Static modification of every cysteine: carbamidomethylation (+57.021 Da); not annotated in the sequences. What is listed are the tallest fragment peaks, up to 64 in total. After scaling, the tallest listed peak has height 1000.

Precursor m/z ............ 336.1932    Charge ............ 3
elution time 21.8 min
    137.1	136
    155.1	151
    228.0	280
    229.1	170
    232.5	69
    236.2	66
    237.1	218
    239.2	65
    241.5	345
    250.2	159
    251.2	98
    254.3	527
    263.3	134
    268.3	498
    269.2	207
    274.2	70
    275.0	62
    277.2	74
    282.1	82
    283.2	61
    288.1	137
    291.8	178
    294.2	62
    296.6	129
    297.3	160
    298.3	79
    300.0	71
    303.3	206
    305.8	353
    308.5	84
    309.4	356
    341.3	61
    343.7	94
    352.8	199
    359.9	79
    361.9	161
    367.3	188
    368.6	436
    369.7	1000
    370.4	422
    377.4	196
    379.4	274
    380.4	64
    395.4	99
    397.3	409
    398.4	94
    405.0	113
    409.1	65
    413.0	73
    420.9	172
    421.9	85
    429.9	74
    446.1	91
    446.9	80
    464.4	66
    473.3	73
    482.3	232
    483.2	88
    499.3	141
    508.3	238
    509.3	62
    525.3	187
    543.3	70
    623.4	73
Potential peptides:
  SR[+10.0083]LDQELK[+8.0142] 99%
Modified residues: a heavy SILAC label on R2 and a heavy SILAC label on K8; Elemental formula: C29[13C]12H73N7[15N]6O15; Mass error: +0.4 ppm; Share of listed intensity explained: 41%; Protein: Small ribosomal subunit protein uS4 (RPS9, P46781); Species: Homo sapiens; Observed mass: 1005.558 Da
Peaks accounted for:
    137.1	136 (y1-H2O)
    155.1	151 (y1)
    228.0	280 (?)
    229.1	170 (?)
    232.5	69 (?)
    236.2	66 (b2-H2O)
    237.1	218 (b2-NH3)
    239.2	65 (?)
    241.5	345 (b4^2)
    250.2	159 (y2-H2O)
    251.2	98 (?)
    254.3	527 (b2)
    263.3	134 (y4^2)
    268.3	498 (y2)
    269.2	207 (?)
    274.2	70 (?)
    275.0	62 (?)
    277.2	74 (?)
    282.1	82 (?)
    283.2	61 (?)
    288.1	137 (?)
    291.8	178 (?)
    294.2	62 (?)
    296.6	129 (?)
    297.3	160 (?)
    298.3	79 (?)
    300.0	71 (?)
    303.3	206 (?)
    305.8	353 (b5^2)
    308.5	84 (?)
    309.4	356 (?)
    341.3	61 (?)
    343.7	94 (?)
    352.8	199 (?)
    359.9	79 (?)
    361.9	161 (?)
    367.3	188 (b3)
    368.6	436 (?)
    369.7	1000 (?)
    370.4	422 (b6^2)
    377.4	196 (y6^2)
    379.4	274 (?)
    380.4	64 (?)
    395.4	99 (?)
    397.3	409 (y3)
    398.4	94 (y3 M+1)
    405.0	113 (?)
    409.1	65 (?)
    413.0	73 (?)
    420.9	172 (?)
    421.9	85 (?)
    429.9	74 (?)
    446.1	91 (?)
    446.9	80 (?)
    464.4	66 (?)
    473.3	73 (?)
    482.3	232 (b4)
    483.2	88 (b4 M+1)
    499.3	141 (?)
    508.3	238 (?)
    509.3	62 (?)
    525.3	187 (y4)
    543.3	70 (?)
    623.4	73 (y5-NH3)

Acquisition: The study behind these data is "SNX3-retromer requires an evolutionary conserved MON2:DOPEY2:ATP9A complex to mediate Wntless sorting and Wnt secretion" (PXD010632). The sample analysed here came from Homo sapiens. Recorded for this sample: strain: RPE-1; material: cell lysate; extract: GFP nanotrap immunoprecipitation; silac channels: GFP (light), GFP-SNX3 (medium), GFP-SNX12 (heavy). The protease used was trypsin. Fragmentation: CID; instrument: LTQ Orbitrap Velos. Fragment masses are of low resolution, good to about 0.5 m/z.